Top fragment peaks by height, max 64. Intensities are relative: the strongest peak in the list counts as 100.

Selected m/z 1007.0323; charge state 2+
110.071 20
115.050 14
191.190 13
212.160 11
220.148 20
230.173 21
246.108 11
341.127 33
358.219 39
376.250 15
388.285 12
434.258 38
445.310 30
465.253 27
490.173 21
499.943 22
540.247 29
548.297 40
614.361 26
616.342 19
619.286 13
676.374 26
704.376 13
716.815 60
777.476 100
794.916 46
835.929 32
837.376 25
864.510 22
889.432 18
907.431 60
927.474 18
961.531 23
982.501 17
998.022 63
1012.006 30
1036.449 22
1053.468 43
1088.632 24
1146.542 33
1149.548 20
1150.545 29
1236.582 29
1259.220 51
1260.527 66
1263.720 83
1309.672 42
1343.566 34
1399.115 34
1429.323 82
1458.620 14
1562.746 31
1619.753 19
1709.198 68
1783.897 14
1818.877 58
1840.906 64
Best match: [TMTpro]-ENC[Carbamidomethyl]QAELSPAASK[TMTpro], very strong, 99%
PTMs: a TMTpro tag on the N-terminus, carbamidomethylation on C3 and a TMTpro tag on K13
Elemental formula: C72[13C]14H143N19[15N]4O29S
Calculated mass: 2012.0494 Da
Cleavages seen: 7 of 12
Source protein: Very large A-kinase anchor protein (CRYBG3, Q68DQ2)
Precursor neutral mass: 2012.050 Da
Fragment matches: {"777.48": "y5", "998.02": "p-H2O(2+)", "907.43": "b5", "548.30": "b2", "434.26": "b1", "1562.75": "b12", "1236.58": "b8", "1088.63": "y8-H2O", "1036.45": "b6", "864.51": "y6", "1149.55": "b7", "889.43": "b5-H2O"}

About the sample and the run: The sample under study is from Homo sapiens. Sample conditions: run type: fraction series; material: spinal cord tissue; extract: high-pH reversed-phase peptide fraction; fraction: 60. Proteins were proteolysed with trypsin. These are HCD spectra acquired on Orbitrap Astral.